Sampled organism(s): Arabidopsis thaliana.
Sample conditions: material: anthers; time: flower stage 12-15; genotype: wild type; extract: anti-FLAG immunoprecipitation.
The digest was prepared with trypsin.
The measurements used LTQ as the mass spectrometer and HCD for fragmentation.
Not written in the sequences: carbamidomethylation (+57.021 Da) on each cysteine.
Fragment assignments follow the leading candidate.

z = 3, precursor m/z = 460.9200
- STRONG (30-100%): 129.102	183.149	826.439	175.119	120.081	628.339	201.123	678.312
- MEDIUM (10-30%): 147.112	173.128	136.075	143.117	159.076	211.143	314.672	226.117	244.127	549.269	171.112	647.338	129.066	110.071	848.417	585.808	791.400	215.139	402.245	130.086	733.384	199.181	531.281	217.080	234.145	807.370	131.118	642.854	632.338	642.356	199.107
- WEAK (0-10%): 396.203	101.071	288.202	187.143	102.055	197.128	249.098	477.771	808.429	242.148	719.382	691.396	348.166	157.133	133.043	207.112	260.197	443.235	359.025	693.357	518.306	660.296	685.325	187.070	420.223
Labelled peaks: 175.119 y1 | 402.245 y3 | 531.281 y4 | 628.339 y5 | 314.672 y5^2 | 826.439 y7 | 477.771 y8^2 | 585.808 y10^2 | 642.356 y11^2 | 211.143 b2 | 808.429 y7-H2O | 183.149 a2 | 102.055 immonium E | 642.854 y11^2 13C
Putative IDs:
1. PLTDKPTPELNR 0.99
Chemical formula: C60H101N17O20; Matched intensity: 31%; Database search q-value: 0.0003; From protein: LIM domain-containing protein WLIM2a (WLIN2A, O04193); Position in protein: 82-93; Taxon: Arabidopsis thaliana; Observed mass: 1379.738 Da